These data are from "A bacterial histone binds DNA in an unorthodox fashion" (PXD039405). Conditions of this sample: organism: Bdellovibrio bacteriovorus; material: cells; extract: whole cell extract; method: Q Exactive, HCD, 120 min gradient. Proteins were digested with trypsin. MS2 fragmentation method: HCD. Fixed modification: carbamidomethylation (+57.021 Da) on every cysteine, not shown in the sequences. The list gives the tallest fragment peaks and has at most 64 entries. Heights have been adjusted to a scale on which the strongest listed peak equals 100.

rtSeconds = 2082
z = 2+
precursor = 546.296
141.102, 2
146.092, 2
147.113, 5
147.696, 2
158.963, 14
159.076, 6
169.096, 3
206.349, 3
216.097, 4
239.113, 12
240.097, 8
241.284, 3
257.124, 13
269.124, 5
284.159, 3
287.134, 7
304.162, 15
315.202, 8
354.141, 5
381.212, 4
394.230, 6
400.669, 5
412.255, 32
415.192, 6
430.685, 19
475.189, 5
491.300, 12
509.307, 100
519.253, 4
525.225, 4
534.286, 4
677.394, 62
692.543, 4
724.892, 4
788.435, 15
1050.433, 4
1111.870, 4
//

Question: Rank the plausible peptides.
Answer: ASQQPAPPPAK (99%)

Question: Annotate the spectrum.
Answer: 141.102 -> int PA-CO; 147.113 -> y1; 159.076 -> b2; 169.096 -> int PA; 216.097 -> int SQ; 257.124 -> int QQ; 269.124 -> b3-H2O; 287.134 -> b3; 315.202 -> y3; 412.255 -> y4; 415.192 -> b4; 509.307 -> y5; 677.394 -> y7; 788.435 -> y8-NH3

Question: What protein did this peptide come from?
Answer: Uncharacterized protein (Bd2871, Q6MJB0, Bdellovibrio bacteriovorus), residues 56 to 66.

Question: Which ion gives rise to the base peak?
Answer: m/z 509.307, ion y5, the last 5 residues (PPPAK), charge 1+.